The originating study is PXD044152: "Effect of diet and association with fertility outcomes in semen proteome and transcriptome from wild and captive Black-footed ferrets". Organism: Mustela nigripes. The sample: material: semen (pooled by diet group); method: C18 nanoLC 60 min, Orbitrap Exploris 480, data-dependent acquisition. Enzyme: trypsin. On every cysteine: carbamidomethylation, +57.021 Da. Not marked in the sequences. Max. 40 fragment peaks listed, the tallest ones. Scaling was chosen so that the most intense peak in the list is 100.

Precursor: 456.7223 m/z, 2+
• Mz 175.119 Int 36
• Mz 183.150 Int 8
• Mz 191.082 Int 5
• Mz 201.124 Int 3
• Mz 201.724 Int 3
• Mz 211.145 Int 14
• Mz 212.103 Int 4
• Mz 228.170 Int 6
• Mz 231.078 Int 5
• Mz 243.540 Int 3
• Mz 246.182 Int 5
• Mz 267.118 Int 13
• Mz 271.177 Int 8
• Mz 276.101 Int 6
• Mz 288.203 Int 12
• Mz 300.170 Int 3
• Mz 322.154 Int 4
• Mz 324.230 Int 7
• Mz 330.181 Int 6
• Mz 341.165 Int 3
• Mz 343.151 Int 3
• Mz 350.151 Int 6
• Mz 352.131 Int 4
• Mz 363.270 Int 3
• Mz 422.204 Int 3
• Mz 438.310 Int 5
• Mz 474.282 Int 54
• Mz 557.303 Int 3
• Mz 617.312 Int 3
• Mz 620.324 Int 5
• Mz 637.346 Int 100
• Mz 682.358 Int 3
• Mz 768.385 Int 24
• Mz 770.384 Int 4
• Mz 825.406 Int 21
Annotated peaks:
* 175.119 = y1
* 271.177 = y2-NH3
* 276.101 = b3
* 288.203 = y2
* 300.170 = WL internal
* 322.154 = YW-CO internal
* 350.151 = YW internal
* 352.131 = GMY internal
* 474.282 = y3
* 620.324 = y4-NH3
* 637.346 = y4
* 768.385 = y5
* 825.406 = y6
Candidates: {"SGMYWLR": 0.99}
Intensity explained: 72%
Bond coverage: 6 of 6
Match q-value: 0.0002
Source protein: Cytochrome b-c1 complex subunit 1, mitochondrial (UQCRC1, M3YSX0)
Protein positions: 473-479
Residues whose order the peaks leave open: none